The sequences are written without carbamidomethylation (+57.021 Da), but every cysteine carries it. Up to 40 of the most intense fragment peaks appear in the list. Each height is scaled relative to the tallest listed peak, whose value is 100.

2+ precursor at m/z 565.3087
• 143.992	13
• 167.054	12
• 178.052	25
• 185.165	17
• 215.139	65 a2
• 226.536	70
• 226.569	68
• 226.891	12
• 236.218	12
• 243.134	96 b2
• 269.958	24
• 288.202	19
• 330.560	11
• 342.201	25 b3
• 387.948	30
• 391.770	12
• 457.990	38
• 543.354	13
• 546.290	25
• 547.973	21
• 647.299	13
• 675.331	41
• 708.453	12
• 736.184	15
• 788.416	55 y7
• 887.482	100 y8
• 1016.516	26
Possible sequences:
1) ELVAQALEEK: 60%
2) other: 40%

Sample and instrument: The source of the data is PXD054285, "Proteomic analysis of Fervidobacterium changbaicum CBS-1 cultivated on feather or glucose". Species sampled: Fervidobacterium changbaicum. The sample: strain: CBS-1; genome: CP026721. Digested with trypsin. Mass spectrometer: Orbitrap Exploris 480.